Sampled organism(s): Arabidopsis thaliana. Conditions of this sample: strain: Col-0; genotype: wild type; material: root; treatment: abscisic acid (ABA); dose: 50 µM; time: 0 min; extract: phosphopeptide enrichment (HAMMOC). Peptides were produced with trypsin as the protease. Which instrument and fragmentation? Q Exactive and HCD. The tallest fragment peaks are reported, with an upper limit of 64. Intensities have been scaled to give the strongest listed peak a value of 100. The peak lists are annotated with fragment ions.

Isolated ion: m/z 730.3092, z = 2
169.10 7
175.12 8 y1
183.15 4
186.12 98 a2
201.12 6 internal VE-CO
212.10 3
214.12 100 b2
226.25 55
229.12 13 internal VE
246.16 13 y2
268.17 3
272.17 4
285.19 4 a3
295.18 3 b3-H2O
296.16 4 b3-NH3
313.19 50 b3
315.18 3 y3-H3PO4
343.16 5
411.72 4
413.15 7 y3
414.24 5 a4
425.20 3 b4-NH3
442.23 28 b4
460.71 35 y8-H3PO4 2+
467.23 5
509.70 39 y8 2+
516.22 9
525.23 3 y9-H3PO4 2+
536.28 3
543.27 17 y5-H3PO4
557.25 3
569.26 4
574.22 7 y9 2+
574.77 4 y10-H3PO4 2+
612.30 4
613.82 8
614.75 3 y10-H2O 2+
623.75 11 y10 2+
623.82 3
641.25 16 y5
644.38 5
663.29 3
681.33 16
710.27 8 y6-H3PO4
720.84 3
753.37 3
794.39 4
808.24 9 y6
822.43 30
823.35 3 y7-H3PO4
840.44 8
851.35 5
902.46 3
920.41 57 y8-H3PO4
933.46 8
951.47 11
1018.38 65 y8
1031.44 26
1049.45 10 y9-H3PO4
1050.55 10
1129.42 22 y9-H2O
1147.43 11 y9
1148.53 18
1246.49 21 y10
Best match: NVVEPIS[Phospho]PMS[Phospho]AR (99%)
Chemical formula: C55H96N16O24P2S | Theoretical neutral mass: 1458.5979 Da | Error: +4.0 ppm | Intensity explained: 71% | Backbone bonds with an ion: 8 of 11 | Residues the ladder does not order: N1-V2, P5-I6, P8-M9